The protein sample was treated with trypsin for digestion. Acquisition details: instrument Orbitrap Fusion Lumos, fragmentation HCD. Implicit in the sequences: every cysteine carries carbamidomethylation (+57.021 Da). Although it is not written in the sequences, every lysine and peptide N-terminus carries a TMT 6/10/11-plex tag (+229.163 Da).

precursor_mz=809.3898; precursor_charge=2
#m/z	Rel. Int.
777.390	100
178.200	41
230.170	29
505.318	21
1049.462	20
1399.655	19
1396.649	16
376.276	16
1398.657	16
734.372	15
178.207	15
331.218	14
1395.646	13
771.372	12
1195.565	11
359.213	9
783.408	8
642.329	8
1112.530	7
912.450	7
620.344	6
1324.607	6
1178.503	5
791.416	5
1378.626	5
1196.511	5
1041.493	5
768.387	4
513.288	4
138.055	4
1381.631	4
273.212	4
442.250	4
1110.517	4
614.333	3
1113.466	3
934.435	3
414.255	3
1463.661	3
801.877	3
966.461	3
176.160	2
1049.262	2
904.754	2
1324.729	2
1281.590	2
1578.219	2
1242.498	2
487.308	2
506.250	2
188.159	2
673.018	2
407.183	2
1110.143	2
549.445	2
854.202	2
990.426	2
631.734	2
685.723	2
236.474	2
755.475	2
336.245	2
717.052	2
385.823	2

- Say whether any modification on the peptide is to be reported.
  Yes, specifically oxidation on M2.

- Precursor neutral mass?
  Taking the proton mass 1.00728 off the m/z and then multiplying by 2 gives 1616.765 Da.

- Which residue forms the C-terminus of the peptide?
  K = lysine.

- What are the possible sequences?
  EM[+15.9949]AEEYDEK 0.99

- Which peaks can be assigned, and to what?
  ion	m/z
tag ion	230.170
a1	331.218
b1	359.213
y1	376.276
b2-CH4SO	442.250
y2-H2O	487.308
y2	505.318
b2	506.250
b3-CH4SO	513.288
y3	620.344
b4-CH4SO	642.329
b5-CH4SO	771.372
precursor-CH4SO++	777.390
y4	783.408
y5	912.450
b6-CH4SO	934.435
y6	1041.493
b7-CH4SO	1049.462
y7	1112.530
b7	1113.466
b8-CH4SO	1178.503
y8-CH4SO	1195.565
b8	1242.498

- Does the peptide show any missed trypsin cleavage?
  Zero missed sites.

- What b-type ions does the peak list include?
  b1, b2, b7 and b8.